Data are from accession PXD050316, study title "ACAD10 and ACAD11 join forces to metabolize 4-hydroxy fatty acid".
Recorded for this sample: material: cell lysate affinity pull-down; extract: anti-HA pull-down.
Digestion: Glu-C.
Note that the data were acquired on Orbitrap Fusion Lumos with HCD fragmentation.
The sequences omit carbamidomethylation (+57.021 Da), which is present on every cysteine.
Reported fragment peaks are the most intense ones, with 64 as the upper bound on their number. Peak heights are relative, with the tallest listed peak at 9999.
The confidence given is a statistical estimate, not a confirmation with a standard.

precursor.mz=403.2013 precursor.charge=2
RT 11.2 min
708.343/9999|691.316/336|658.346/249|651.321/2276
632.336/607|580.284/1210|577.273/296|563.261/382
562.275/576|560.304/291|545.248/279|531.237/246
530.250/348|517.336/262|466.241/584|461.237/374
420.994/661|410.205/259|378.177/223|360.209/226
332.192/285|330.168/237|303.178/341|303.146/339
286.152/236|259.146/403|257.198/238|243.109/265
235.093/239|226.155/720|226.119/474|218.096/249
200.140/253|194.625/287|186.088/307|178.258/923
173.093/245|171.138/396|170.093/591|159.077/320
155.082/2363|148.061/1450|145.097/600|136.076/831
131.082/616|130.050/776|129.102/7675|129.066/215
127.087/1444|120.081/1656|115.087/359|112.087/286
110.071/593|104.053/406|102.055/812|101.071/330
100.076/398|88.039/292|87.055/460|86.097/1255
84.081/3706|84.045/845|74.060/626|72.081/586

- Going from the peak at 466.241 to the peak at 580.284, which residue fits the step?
  The match is asparagine (N): gap 114.043, residue mass 114.043.

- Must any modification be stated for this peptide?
  No.

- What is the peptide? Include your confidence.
  PGANYRAG
Certainty: high

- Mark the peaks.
  708.343 y7, 155.082 b2, 651.321 y6, 127.087 a2, 580.284 y5, 136.076 immonium Y, 466.241 y4, 226.119 b3, 87.055 immonium N, 563.261 y5-NH3, 303.178 y3, 691.316 y7-NH3, 112.087 immonium R-NH3, 243.109 int GAN, 330.168 b6(2+), 286.152 y3-NH3, 129.066 y2-H2O

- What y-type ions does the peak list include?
  y3, y4, y5, y6 and y7.

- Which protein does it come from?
  Ribosomal RNA processing protein 36 homolog (RRP36, Q96EU6), residues 2 to 9.

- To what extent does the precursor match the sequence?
  The calculated m/z equals 403.2012; accordingly, the error equals +0.2 ppm.